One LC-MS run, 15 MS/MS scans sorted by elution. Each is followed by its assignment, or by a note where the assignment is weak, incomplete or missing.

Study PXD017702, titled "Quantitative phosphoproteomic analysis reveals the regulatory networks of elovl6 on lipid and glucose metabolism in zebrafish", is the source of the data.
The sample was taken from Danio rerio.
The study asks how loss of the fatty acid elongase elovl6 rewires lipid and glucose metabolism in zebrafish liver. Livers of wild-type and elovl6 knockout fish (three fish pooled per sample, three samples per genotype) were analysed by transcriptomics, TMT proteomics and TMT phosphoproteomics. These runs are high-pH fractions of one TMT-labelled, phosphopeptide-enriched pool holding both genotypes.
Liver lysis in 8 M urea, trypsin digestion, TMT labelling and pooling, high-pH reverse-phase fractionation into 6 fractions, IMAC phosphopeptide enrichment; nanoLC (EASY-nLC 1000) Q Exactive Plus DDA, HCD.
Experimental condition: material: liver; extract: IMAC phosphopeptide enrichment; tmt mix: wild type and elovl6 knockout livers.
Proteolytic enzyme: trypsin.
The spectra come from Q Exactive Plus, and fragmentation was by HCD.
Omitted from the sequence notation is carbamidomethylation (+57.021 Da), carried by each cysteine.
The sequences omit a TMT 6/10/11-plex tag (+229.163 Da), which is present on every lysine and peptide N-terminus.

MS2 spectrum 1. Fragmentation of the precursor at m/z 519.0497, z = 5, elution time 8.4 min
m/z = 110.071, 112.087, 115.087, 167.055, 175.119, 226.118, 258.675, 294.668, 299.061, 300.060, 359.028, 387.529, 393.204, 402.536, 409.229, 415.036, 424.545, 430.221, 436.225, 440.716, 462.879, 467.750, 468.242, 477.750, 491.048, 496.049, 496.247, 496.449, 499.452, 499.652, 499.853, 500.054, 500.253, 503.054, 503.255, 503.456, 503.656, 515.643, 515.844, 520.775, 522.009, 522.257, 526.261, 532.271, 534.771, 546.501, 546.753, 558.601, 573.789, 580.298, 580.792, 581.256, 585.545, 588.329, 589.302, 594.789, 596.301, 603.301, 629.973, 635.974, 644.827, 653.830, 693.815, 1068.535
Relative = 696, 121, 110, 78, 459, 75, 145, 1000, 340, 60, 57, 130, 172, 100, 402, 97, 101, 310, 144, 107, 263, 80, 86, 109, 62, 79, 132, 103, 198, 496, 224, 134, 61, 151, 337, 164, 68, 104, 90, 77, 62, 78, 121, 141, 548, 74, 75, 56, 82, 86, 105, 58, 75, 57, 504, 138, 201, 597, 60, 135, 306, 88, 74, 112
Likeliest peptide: RSDHTQNHPQENVSRS[Phospho]PHR, 90%; or RSDHTQNHPQENVS[Phospho]RSPHR, 10%
Same sequence; the site is what is uncertain.
Matched peaks, assuming the first: 110.071 (H immonium), 112.087 (R-NH3 immonium), 175.119 (y1), 226.118 (int. PQ), 294.668 (b3++), 402.536 (b8+++), 409.229 (y3), 462.879 (y11+++), 467.750 (y8-H3PO4++), 477.750 (b6++), 499.452 (precursor-H3PO4^5), 499.652 (precursor-H3PO4^5 iso1), 499.853 (precursor-H3PO4^5 iso2), 500.054 (precursor-H3PO4^5 iso3), 515.643 (precursor-NH3^5), 515.844 (precursor-NH3^5 iso1), 526.261 (b7-NH3++), 532.271 (y9-H3PO4++), 534.771 (b7++), 558.601 (b12+++), 581.256 (y9++), 588.329 (b3), 594.789 (b8-NH3++), 596.301 (y10-H3PO4++), 603.301 (b8++), 644.827 (y11-H3PO4++), 693.815 (y11++), 1068.535 (b7)

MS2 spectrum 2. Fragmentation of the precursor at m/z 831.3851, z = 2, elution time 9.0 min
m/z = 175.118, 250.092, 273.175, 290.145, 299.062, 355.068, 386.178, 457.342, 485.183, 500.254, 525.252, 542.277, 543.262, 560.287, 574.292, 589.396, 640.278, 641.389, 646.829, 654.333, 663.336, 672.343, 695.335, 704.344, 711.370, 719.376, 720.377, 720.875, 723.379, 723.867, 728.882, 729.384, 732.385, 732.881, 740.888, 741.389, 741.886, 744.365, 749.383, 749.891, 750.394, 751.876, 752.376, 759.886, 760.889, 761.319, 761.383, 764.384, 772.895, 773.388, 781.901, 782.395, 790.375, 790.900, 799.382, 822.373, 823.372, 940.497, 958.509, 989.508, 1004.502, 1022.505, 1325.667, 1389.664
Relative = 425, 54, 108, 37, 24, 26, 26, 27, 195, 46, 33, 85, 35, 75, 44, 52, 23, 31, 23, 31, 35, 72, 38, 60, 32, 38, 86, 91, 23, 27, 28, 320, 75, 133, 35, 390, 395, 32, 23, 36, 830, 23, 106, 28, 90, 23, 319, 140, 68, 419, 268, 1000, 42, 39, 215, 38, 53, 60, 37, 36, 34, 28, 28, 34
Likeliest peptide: RVSSM[Oxidation]T[Phospho]DNRDR, 40%; or RVSS[Phospho]M[Oxidation]TDNRDR, 30%; or RVS[Phospho]SM[Oxidation]TDNRDR, 20%
Same sequence; the site is what is uncertain.
Matched peaks, assuming the first: 175.118 (y1), 290.145 (y2), 386.178 (int. DNR), 457.342 (a2), 542.277 (y4-H2O), 543.262 (y4-NH3), 560.287 (y4), 641.389 (b4-H2O), 695.335 (b10-H3PO4++), 782.395 (precursor-H3PO4++), 799.382 (precursor-CH4SO++), 822.373 (precursor-H2O++), 1004.502 (b7-H3PO4), 1389.664 (b10-H3PO4)

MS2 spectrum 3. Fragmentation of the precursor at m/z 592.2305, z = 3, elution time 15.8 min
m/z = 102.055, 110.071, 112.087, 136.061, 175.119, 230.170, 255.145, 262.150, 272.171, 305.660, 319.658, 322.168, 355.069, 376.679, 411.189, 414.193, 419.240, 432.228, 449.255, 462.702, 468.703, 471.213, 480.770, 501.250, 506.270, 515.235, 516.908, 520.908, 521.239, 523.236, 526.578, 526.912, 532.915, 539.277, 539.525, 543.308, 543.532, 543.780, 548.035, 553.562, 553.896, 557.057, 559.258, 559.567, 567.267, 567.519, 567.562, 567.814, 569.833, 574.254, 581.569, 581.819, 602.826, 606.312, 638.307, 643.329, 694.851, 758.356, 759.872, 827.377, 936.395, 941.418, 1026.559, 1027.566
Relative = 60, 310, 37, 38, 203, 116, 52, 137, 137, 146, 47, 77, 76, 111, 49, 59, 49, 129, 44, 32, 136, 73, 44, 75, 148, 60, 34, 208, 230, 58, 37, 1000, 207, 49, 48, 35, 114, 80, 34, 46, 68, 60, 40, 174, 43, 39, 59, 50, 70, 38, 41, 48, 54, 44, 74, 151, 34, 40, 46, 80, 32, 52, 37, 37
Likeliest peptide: SDS[Phospho]HNS[Phospho]DHSFPR, 95%
Matched peaks: 110.071 (H immonium), 112.087 (R-NH3 immonium), 175.119 (y1), 230.170 (whole tag), 255.145 (y2-NH3), 272.171 (y2), 319.658 (b4-H3PO4++), 322.168 (y5++), 376.679 (b5-H3PO4++), 414.193 (y7-H3PO4++), 419.240 (y3), 432.228 (b2), 471.213 (y8-H3PO4++), 501.250 (b3-H3PO4), 506.270 (y4), 559.567 (precursor-H3PO4+++), 638.307 (b4-H3PO4), 643.329 (y5), 758.356 (y6), 827.377 (y7-H3PO4), 941.418 (y8-H3PO4)

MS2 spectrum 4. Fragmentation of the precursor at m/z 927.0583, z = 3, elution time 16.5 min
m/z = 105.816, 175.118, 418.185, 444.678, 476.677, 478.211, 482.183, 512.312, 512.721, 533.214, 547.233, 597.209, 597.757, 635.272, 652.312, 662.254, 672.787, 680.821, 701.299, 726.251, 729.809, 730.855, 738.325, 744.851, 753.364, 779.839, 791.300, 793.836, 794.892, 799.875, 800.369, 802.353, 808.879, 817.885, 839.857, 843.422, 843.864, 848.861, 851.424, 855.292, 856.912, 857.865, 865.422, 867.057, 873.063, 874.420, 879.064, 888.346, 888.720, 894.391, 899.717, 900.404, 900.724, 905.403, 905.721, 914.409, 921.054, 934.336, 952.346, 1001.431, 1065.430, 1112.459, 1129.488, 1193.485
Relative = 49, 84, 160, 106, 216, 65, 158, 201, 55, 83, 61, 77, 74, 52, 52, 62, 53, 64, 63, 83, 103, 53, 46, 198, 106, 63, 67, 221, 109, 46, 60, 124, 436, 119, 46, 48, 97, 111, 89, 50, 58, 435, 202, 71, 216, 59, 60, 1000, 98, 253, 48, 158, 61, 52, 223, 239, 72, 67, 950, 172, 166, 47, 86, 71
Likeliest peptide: RGS[Phospho]GSSNSSTGGGGQQLPEEDCM[Oxidation]R, 35%; or RGSGS[Phospho]SNSSTGGGGQQLPEEDCM[Oxidation]R, 30%; or RGSGSS[Phospho]NSSTGGGGQQLPEEDCM[Oxidation]R, 30%
Same sequence; the site is what is uncertain.
Matched peaks, assuming the first: 175.118 (y1), 418.185 (y3-CH4SO), 444.678 (y7-CH4SO++), 476.677 (y7++), 478.211 (b7++), 482.183 (y3), 512.312 (b3-H3PO4), 512.721 (b8-H2O++), 533.214 (y8++), 597.209 (y4), 635.272 (b11-H2O++), 652.312 (b13-H3PO4++), 662.254 (y5-CH4SO), 672.787 (b12++), 680.821 (b14-H3PO4++), 701.299 (b13++), 726.251 (y5), 729.809 (b14++), 744.851 (b15-H3PO4++), 791.300 (y6-CH4SO), 793.836 (b15++), 808.879 (b16-H3PO4++), 848.861 (b16-H2O++), 855.292 (y6), 857.865 (b16++), 865.422 (b17-H3PO4++), 888.346 (y7-CH4SO), 894.391 (precursor-H3PO4+++), 905.403 (b17-H2O++), 905.721 (precursor-CH4SO+++), 914.409 (b17++), 921.054 (precursor-H2O+++), 934.336 (y7-H2O), 952.346 (y7), 1001.431 (y8-CH4SO), 1065.430 (y8), 1112.459 (b9-NH3), 1129.488 (b9), 1193.485 (y9)

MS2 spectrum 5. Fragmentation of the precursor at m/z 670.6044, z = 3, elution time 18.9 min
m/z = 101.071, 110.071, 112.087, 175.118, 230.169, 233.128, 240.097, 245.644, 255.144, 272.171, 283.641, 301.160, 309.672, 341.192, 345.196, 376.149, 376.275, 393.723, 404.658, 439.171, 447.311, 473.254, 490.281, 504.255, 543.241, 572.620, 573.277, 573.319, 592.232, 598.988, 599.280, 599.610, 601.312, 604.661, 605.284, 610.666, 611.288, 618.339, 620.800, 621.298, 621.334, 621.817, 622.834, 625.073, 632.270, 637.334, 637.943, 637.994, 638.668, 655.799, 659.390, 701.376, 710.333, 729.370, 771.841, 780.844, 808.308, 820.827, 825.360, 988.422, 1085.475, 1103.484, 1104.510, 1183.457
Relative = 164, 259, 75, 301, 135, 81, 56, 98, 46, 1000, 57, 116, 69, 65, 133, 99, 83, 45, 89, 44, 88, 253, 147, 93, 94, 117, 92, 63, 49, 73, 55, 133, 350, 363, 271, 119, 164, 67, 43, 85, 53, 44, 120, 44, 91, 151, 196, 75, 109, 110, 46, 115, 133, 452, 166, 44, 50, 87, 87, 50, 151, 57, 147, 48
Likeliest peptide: DQQQPYDHS[Phospho]YS[Phospho]PR, 99%
Matched peaks: 101.071 (Q immonium), 110.071 (H immonium), 112.087 (R-NH3 immonium), 175.118 (y1), 230.169 (whole tag), 255.144 (y2-NH3), 272.171 (y2), 341.192 (y3-H3PO4), 345.196 (b1), 376.149 (int. PYD), 404.658 (y6-H3PO4++), 439.171 (y3), 473.254 (b2), 504.255 (y4-H3PO4), 573.319 (a3), 592.232 (y9-H3PO4++), 601.312 (b3), 637.943 (precursor-H3PO4+++), 655.799 (b9-H3PO4++), 701.376 (a4), 729.370 (b4), 808.308 (y6-H3PO4), 820.827 (b11-H3PO4++), 1104.510 (b7), 1183.457 (y9-H3PO4)

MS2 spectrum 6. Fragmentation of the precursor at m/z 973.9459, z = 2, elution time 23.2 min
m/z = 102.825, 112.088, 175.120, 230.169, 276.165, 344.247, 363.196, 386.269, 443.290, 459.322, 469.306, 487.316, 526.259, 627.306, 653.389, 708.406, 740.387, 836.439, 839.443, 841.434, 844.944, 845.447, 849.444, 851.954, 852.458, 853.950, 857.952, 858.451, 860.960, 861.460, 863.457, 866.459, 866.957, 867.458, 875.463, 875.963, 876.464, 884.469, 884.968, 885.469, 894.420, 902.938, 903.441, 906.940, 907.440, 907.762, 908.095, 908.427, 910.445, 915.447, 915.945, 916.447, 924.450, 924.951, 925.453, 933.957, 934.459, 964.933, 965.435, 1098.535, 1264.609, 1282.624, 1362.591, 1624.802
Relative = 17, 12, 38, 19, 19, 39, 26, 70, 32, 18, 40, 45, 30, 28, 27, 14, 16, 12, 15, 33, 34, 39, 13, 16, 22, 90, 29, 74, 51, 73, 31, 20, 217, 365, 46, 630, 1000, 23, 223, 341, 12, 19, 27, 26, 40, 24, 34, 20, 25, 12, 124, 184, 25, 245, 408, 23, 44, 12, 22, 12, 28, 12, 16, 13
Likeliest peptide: RTPS[Phospho]TSS[Phospho]TLTYSTR, 35%; or RT[Phospho]PSTSS[Phospho]TLTYSTR, 25%; or RTPS[Phospho]TS[Phospho]STLTYSTR, 10%; or RT[Phospho]PSTS[Phospho]STLTYSTR, 10%
Same sequence; the site is what is uncertain.
Matched peaks, assuming the first: 112.088 (R-NH3 immonium), 175.120 (y1), 230.169 (whole tag), 276.165 (y2), 363.196 (y3), 386.269 (b1), 459.322 (a2), 469.306 (b2-H2O), 487.316 (b2), 526.259 (y4), 627.306 (y5), 653.389 (b4-H3PO4), 740.387 (y6), 841.434 (y7), 924.951 (precursor-H3PO4++), 925.453 (precursor-H3PO4++ iso1), 964.933 (precursor-H2O++), 965.435 (precursor-NH3++), 1098.535 (y10-H3PO4), 1362.591 (y12-H3PO4)

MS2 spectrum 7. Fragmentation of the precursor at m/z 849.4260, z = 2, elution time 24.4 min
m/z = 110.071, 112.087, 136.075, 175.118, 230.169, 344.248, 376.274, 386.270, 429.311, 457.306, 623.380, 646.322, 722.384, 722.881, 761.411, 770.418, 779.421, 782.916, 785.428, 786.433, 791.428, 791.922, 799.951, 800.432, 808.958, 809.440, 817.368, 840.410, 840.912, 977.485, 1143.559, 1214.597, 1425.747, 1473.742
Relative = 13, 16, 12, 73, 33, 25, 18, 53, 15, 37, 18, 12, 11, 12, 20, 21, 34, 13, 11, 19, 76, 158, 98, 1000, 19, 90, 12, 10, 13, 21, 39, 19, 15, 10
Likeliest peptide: RAPS[Phospho]SESLSGLER, 90%
Matched peaks: 112.087 (R-NH3 immonium), 175.118 (y1), 230.169 (whole tag), 386.270 (b1), 429.311 (a2), 457.306 (b2), 623.380 (b4-H3PO4), 761.411 (y7), 800.432 (precursor-H3PO4++), 840.410 (precursor-H2O++), 840.912 (precursor-NH3++), 977.485 (y9), 1143.559 (y11-H3PO4), 1214.597 (y12-H3PO4), 1425.747 (b12-H3PO4)

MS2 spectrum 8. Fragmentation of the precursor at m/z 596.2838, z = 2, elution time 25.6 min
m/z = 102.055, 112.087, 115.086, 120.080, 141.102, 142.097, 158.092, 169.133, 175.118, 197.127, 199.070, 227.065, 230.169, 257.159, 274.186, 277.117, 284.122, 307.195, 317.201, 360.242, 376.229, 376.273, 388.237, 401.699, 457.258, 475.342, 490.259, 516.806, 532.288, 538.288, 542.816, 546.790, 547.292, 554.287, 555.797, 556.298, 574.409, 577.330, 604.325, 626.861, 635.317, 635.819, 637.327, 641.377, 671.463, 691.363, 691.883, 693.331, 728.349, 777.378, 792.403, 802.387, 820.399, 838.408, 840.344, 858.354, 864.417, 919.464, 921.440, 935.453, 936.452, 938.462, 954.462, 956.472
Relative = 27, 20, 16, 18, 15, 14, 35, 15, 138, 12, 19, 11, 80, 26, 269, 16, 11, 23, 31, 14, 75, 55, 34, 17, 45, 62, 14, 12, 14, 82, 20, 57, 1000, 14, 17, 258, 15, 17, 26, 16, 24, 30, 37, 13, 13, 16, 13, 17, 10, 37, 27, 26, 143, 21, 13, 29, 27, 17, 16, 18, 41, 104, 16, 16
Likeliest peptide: SAS[Phospho]FSEVR, 98%
Matched peaks: 102.055 (E immonium), 112.087 (R-NH3 immonium), 120.080 (F immonium), 158.092 (y1-NH3), 175.118 (y1), 230.169 (whole tag), 257.159 (y2-NH3), 274.186 (y2), 317.201 (b1), 360.242 (a2), 388.237 (b2), 457.258 (b3-H3PO4), 490.259 (y4), 547.292 (precursor-H3PO4++), 604.325 (b4-H3PO4), 637.327 (y5), 691.363 (b5-H3PO4), 777.378 (y7-H3PO4), 820.399 (b6-H3PO4), 919.464 (b7-H3PO4)

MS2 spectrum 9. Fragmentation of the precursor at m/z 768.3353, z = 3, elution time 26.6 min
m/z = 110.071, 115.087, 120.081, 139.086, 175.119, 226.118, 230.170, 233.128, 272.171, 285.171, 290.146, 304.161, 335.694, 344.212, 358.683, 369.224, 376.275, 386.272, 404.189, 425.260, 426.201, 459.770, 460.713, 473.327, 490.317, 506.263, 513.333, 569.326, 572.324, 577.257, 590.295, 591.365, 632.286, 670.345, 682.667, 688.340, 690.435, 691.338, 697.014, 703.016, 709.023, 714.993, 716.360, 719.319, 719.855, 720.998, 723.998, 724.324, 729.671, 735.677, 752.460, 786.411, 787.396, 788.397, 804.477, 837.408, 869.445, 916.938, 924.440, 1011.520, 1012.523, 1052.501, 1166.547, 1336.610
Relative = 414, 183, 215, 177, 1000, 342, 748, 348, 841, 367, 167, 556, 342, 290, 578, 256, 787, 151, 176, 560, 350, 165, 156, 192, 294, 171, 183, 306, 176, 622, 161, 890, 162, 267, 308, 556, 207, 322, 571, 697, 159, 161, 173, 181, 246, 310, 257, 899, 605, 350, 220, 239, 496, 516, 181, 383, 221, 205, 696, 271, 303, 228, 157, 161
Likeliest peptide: RNS[Phospho]TT[Phospho]STNQSLFGSEER, 50%; or RNS[Phospho]TTST[Phospho]NQSLFGSEER, 20%; or RNS[Phospho]TTS[Phospho]TNQSLFGSEER, 20%
Same sequence; the site is what is uncertain.
Matched peaks, assuming the first: 120.081 (F immonium), 175.119 (y1), 230.170 (whole tag), 285.171 (b3-H3PO4++), 304.161 (y2), 335.694 (b4-H3PO4++), 386.272 (b1), 426.201 (b5-H3PO4++), 577.257 (y5), 724.324 (y6), 735.677 (precursor-H3PO4+++), 837.408 (y7), 924.440 (y8), 1052.501 (y9), 1166.547 (y10), 1336.610 (y12-H2O)

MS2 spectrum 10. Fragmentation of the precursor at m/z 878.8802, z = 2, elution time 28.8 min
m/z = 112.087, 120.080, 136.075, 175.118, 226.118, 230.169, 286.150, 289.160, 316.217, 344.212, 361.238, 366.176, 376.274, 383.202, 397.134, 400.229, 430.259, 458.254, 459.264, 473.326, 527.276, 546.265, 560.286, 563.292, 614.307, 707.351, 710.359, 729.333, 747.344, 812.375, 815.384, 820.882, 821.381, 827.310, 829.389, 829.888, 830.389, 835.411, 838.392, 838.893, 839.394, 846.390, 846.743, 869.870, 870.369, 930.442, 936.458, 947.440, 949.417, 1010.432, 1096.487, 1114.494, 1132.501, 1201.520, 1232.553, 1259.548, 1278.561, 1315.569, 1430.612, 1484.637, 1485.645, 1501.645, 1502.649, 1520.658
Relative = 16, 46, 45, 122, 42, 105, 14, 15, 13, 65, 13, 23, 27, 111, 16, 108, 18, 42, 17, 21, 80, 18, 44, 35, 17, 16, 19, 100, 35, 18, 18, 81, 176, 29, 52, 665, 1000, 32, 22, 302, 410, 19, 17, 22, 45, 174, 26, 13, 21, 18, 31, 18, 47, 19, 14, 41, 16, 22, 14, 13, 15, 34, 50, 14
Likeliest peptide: NNS[Phospho]SDGYFYPQR, 98%
Matched peaks: 112.087 (R-NH3 immonium), 120.080 (F immonium), 136.075 (Y immonium), 175.118 (y1), 226.118 (int. PQ), 230.169 (whole tag), 286.150 (y2-NH3), 316.217 (a1), 344.212 (b1), 383.202 (y3-NH3), 400.229 (y3), 430.259 (a2), 458.254 (b2), 527.276 (b3-H3PO4), 546.265 (y4-NH3), 563.292 (y4), 614.307 (b4-H3PO4), 710.359 (y5), 729.333 (b5-H3PO4), 827.310 (b5), 829.888 (precursor-H3PO4++), 830.389 (precursor-H3PO4++ iso1), 869.870 (precursor-H2O++), 870.369 (precursor-NH3++), 930.442 (y7), 949.417 (b7-H3PO4), 1096.487 (b8-H3PO4), 1114.494 (y9-H2O), 1132.501 (y9), 1201.520 (y10-H3PO4), 1259.548 (b9-H3PO4), 1315.569 (y11-H3PO4)

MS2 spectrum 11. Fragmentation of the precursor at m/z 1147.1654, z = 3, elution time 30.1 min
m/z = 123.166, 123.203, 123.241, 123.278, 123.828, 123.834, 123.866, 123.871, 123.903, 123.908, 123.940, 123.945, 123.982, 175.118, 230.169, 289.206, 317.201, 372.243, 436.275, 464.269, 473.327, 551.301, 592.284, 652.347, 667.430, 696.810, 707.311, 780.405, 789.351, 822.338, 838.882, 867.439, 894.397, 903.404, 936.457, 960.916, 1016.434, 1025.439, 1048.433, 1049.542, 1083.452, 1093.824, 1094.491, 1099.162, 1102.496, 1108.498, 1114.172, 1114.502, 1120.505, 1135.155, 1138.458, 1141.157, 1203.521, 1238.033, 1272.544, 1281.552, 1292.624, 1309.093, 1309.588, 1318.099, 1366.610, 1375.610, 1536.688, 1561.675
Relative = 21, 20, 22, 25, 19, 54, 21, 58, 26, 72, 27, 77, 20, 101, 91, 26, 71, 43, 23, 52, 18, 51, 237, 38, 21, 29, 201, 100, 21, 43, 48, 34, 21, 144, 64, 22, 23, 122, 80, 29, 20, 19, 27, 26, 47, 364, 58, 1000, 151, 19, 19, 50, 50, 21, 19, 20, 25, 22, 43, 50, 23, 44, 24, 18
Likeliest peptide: SFSTQSS[Phospho]IQDEDEVANTSRPEDDCTGVR, 98%
Matched peaks: 175.118 (y1), 230.169 (whole tag), 289.206 (a1), 317.201 (b1), 436.275 (a2), 464.269 (b2), 551.301 (b3), 592.284 (y5), 652.347 (b4), 696.810 (y12++), 707.311 (y6), 780.405 (b5), 789.351 (y14++), 822.338 (y7), 838.882 (y15++), 867.439 (b6), 894.397 (y16-H2O++), 903.404 (y16++), 936.457 (b7-H3PO4), 960.916 (y17++), 1016.434 (b7-H2O), 1025.439 (y18++), 1048.433 (y9), 1049.542 (b8-H3PO4), 1114.502 (precursor-H3PO4+++), 1138.458 (y20-NH3++), 1141.157 (precursor-H2O+++), 1203.521 (y21++), 1238.033 (y22-H3PO4++), 1281.552 (y23-H3PO4++), 1292.624 (b10-H3PO4), 1318.099 (b22-H3PO4++), 1536.688 (b12-H3PO4)

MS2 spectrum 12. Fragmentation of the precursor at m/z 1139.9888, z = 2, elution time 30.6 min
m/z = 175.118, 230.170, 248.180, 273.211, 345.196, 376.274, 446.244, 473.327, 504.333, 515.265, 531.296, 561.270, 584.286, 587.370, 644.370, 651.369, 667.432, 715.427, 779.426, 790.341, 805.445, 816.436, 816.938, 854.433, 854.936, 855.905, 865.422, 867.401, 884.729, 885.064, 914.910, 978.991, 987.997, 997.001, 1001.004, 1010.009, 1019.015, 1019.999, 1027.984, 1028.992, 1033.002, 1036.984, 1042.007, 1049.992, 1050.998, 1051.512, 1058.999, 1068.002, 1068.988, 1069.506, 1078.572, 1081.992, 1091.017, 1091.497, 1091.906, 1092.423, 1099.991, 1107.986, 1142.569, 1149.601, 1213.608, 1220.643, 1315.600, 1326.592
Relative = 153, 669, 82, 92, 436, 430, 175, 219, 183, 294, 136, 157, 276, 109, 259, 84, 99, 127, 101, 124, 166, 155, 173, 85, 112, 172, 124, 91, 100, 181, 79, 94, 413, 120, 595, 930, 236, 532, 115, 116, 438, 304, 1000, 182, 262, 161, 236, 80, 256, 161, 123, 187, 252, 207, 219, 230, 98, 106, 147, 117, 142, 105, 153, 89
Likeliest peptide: DTS[Phospho]SGS[Phospho]AAASFEQM[Oxidation]QK, 40%; or DTS[Phospho]S[Phospho]GSAAASFEQM[Oxidation]QK, 35%; or DTSS[Phospho]GS[Phospho]AAASFEQM[Oxidation]QK, 20%
Same sequence; the site is what is uncertain.
Matched peaks, assuming the first: 230.170 (whole tag), 345.196 (b1), 376.274 (y1), 446.244 (b2), 504.333 (y2), 515.265 (b3-H3PO4), 587.370 (y3-CH4SO), 651.369 (y3), 715.427 (y4-CH4SO), 779.426 (y4), 1078.572 (y7-CH4SO), 1107.986 (precursor-CH4SO++), 1142.569 (y7), 1149.601 (y8-CH4SO), 1213.608 (y8), 1220.643 (y9-CH4SO)

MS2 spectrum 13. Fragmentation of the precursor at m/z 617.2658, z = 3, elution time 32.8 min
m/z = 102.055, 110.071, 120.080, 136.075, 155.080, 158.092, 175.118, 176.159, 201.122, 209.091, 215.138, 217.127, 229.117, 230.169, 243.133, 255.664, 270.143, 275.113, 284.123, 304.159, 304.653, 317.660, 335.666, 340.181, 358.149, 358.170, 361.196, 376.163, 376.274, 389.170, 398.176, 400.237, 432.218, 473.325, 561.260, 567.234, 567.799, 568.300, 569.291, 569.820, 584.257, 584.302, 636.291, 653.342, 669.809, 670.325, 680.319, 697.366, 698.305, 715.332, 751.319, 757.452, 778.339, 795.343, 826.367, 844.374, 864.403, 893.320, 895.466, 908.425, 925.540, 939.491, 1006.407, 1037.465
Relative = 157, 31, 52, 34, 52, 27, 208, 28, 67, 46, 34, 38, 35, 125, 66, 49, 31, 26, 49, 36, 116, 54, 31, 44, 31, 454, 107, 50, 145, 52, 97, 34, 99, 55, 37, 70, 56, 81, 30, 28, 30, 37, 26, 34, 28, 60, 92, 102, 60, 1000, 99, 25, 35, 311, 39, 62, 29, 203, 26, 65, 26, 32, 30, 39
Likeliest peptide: S[Phospho]TS[Phospho]LDLEPGEQER, 75%; or ST[Phospho]S[Phospho]LDLEPGEQER, 20%
Same sequence; the site is what is uncertain.
Matched peaks, assuming the first: 102.055 (E immonium), 155.080 (int. PG), 158.092 (y1-NH3), 175.118 (y1), 201.122 (int. LD-CO), 215.138 (int. LE-CO), 229.117 (int. LD), 230.169 (whole tag), 243.133 (int. LE), 284.123 (int. EPG), 304.159 (y2), 358.170 (y6++), 400.237 (b2-H3PO4), 432.218 (y3), 561.260 (y4), 567.234 (b3-H3PO4), 680.319 (b4-H3PO4), 698.305 (y6-NH3), 715.332 (y6), 795.343 (b5-H3PO4), 826.367 (y7-H2O), 844.374 (y7), 893.320 (b5), 908.425 (b6-H3PO4), 1006.407 (b6), 1037.465 (b7-H3PO4)

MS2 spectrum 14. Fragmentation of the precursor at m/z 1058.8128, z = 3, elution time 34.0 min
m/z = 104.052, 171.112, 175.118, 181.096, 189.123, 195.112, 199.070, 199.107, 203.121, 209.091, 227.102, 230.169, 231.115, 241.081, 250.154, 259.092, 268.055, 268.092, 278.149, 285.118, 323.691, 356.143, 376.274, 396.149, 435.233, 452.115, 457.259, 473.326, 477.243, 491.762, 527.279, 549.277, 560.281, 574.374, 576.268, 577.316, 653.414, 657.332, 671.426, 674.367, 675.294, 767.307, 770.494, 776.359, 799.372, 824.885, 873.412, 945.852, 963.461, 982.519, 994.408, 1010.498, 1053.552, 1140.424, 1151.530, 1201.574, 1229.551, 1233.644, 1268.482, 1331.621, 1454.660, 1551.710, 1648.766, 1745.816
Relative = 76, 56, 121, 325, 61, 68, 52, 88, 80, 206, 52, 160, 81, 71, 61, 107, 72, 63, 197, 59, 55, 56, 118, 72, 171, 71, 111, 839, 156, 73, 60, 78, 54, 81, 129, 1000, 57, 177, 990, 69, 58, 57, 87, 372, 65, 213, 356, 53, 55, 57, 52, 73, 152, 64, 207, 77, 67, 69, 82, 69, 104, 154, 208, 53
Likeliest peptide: TYT[Phospho]PPPNAPT[Phospho]PPPPQSSQQSYNPYR, 80%; or T[Phospho]YTPPPNAPT[Phospho]PPPPQSSQQSYNPYR, 15%
Same sequence; the site is what is uncertain.
Matched peaks, assuming the first: 175.118 (y1), 230.169 (whole tag), 435.233 (y3), 477.243 (int. PPPNA), 549.277 (y4), 577.316 (b3-H3PO4), 674.367 (b4-H3PO4), 675.294 (b3), 776.359 (y13++), 799.372 (y6), 824.885 (y14++), 873.412 (y15++), 963.461 (y17-H3PO4++), 982.519 (b7-H3PO4), 1053.552 (b8-H3PO4), 1151.530 (b8), 1201.574 (y22-H3PO4++), 1229.551 (y10), 1331.621 (b10-H3PO4), 1454.660 (y12), 1551.710 (y13), 1648.766 (y14), 1745.816 (y15)

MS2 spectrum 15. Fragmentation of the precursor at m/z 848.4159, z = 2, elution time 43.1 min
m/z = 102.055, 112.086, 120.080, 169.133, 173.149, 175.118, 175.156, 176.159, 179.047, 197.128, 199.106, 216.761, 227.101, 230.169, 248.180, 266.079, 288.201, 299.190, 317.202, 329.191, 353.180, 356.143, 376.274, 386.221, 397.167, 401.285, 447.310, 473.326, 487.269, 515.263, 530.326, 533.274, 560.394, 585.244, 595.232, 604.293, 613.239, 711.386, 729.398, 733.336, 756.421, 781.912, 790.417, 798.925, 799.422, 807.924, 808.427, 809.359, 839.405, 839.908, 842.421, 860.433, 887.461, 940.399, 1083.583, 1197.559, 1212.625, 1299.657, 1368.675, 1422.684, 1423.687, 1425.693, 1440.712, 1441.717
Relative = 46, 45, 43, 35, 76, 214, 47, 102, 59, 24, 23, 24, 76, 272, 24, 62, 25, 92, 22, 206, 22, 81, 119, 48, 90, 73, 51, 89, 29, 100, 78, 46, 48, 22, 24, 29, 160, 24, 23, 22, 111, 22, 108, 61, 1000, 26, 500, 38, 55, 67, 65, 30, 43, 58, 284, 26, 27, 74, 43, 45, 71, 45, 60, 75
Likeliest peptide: S[Phospho]SEPVMPEEILR, 98%
Matched peaks: 102.055 (E immonium), 112.086 (R-NH3 immonium), 169.133 (int. PV-CO), 175.118 (y1), 197.128 (int. PV), 199.106 (int. EP-CO), 227.101 (int. EP), 230.169 (whole tag), 288.201 (y2), 356.143 (int. PEE), 386.221 (b2-H3PO4), 397.167 (b1), 401.285 (y3), 515.263 (b3-H3PO4), 530.326 (y4), 585.244 (a3), 595.232 (b3-H2O), 613.239 (b3), 711.386 (b5-H3PO4), 756.421 (y6), 799.422 (precursor-H3PO4++), 809.359 (b5), 839.405 (precursor-H2O++), 839.908 (precursor-H2O++ iso1), 842.421 (b6-H3PO4), 887.461 (y7), 940.399 (b6), 1083.583 (y9), 1197.559 (b9-H3PO4), 1212.625 (y10), 1299.657 (y11)